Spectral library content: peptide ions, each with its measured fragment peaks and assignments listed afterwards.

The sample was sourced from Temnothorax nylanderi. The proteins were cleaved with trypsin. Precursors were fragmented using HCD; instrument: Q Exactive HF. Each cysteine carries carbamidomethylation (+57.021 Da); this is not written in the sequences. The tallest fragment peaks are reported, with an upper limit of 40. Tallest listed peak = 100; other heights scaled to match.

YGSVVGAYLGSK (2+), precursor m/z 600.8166
129.103 18 y1-H2O
130.086 5 y1-NH3
136.076 100 imm Y
141.103 7
147.112 11 y1
148.076 6
159.113 13 int(SV-CO)
160.043 13
178.053 60
187.107 13 int(SV)
193.098 16 a2
210.026 14
221.092 39 b2
226.119 8 int(GSV-H2O)
228.257 9
234.146 7 y2
244.131 5 int(GSV)
290.114 33 b3-H2O
291.167 23 y3
292.129 12 int(GAY)
308.125 29 b3
315.978 9
359.027 6
361.187 14
362.180 5
379.198 10
380.929 60
389.184 13 b4-H2O
404.250 18 y4
405.934 9
423.950 5
466.968 6
467.972 28
567.316 15 y5
638.352 9 y6
695.374 59 y7
794.442 50 y8
893.508 8 y9
980.541 7 y10
1037.553 12 y11
Reliability: 0.99

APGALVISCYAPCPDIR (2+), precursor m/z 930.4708
157.134 100 int(AL-CO)
175.120 17 y1
178.054 30
185.129 55 int(AL)
199.108 27
209.094 10
215.140 15
218.151 16
226.119 45 b3
227.102 54
228.255 32
269.162 21 a4
288.204 68 y2
297.156 25 b4
311.210 18
338.136 23
339.205 38 int(PGAL)
340.190 19
365.218 21
382.245 31 a5
410.236 29 b5
436.257 18
438.270 25 int(PGALV)
481.314 14 a6
509.307 23 b6
522.265 10
757.366 38 y6
828.408 21 y7
991.468 17 y8
1032.521 10 b10
1068.532 16
1125.075 11
1151.504 16 y9
1224.637 10
1238.153 13
1238.529 81 y10
1351.616 68 y11
1361.715 10
1450.705 32
1563.773 22 y13
Reliability: 0.90